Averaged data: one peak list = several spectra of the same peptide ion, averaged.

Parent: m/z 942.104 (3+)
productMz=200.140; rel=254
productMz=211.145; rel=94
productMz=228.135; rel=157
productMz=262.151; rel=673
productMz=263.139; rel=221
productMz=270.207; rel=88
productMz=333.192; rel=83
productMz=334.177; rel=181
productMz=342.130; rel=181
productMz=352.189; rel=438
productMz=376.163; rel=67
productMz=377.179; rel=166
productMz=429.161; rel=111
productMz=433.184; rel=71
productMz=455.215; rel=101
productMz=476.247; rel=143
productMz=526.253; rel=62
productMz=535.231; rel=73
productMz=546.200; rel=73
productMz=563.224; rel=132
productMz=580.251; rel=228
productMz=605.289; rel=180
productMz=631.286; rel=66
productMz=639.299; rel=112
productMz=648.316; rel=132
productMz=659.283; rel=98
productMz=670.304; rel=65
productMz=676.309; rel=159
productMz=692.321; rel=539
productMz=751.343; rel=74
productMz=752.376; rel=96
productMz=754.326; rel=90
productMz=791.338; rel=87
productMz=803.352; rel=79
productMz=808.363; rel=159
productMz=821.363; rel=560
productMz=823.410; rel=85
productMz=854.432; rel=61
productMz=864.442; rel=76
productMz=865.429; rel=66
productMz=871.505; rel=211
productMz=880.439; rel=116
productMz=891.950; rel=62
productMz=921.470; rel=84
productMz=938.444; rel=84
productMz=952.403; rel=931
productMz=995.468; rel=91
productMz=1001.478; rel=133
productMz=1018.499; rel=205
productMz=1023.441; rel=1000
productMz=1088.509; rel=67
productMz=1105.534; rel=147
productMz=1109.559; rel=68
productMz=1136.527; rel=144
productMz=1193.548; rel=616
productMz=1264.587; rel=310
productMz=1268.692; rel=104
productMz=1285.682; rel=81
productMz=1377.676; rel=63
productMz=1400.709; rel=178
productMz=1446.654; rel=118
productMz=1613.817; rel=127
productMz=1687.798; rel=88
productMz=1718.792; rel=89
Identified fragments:
211.145: internal PI
262.151: y2
342.130: internal PDE
377.179: y3
429.161: internal SPDE
455.215: internal PDEL
476.247: y4
526.253: internal PDELA
563.224: b5-H2O
605.289: y5
639.299: internal PISPDE
676.309: b6-H2O
692.321: y6
791.338: b7-H2O
803.352: y7-H2O
821.363: y7
952.403: y8
1001.478: b9-H2O
1023.441: y9
1088.509: b10-H2O
1136.527: y10
1193.548: y11
1264.587: y12
1377.676: y13
1718.792: y16
First choice: GFNN(+0.98)FIDPISPDELAGLAMESEVDSR
ID confidence: 65%
Competing matches: GFN(+0.98)NFIDPISPDELAGLAMESEVDSR 30%
Too few site-determining ions to place the modification firmly.
Organism: Escherichia coli

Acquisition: The sample originates from Escherichia coli. How were the ions fragmented? By HCD.